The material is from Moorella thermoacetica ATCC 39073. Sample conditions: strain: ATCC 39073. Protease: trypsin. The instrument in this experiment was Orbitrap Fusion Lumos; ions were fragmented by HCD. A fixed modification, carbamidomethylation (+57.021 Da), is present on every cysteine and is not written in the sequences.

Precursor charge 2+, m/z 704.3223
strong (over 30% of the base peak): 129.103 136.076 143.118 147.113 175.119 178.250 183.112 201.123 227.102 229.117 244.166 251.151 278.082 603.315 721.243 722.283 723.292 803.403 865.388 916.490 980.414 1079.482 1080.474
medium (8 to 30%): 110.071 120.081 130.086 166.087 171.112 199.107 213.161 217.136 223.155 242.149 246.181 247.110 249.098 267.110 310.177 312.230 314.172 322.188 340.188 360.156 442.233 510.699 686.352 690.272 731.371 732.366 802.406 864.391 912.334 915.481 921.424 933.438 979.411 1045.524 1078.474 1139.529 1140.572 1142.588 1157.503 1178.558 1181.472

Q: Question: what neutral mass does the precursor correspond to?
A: 1406.630 Da, obtained as 2 × (m/z − 1.00728).

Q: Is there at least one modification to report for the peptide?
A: The answer is yes: oxidation on M4.

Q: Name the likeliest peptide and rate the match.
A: EVVM(ox)TNDPFDPK
Certainty: 90%

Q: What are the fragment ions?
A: 147.113: y1 | 244.166: y2 | 603.315: y5 | 933.438: y8 | 1080.474: y9 | 229.117: b2 | 129.103: y1-H2O | 130.086: y1-NH3 | 310.177: b3-H2O | 201.123: a2 | 360.156: internal-DPF | 120.081: immonium F

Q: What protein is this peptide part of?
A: Glucuronate isomerase (Moth_0427, Q2RLD1), residues 139 to 150 (not unique: other genes encoding it, 1).

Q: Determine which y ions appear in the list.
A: y1, y2, y5, y8 and y9.

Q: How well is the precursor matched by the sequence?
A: From the calculated m/z, 704.3267, an error of -6.2 ppm follows.

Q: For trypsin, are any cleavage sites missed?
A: The peptide contains none.